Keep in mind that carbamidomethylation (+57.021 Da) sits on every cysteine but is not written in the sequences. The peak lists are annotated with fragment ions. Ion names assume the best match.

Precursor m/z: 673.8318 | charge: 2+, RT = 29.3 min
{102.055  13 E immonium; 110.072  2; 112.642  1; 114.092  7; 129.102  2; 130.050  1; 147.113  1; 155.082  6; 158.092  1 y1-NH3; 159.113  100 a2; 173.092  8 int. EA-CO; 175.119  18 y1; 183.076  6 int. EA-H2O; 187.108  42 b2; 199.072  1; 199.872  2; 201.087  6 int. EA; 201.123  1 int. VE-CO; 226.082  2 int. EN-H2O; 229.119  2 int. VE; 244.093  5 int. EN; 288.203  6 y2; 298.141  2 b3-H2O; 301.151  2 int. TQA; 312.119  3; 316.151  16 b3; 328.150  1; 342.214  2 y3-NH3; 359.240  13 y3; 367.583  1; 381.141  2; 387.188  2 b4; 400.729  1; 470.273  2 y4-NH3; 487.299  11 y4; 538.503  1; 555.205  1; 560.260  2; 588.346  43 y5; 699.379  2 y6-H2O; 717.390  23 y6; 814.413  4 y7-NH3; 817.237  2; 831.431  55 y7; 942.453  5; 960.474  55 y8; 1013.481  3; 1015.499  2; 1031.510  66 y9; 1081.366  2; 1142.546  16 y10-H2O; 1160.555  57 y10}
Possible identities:
1) SVEAENETQALR 99%
Modified residues: none; Elemental formula: C54H91N17O23; Precursor error: +1.2 ppm; Explained intensity: 92%; Taxon: Schistosoma mansoni; Stretches of unproven order: S1-V2

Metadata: Sample: Schistosoma mansoni. Conditions of this sample: material: esophageal fragment; time: adult, 45 days after mouse infection. Cleaved with trypsin.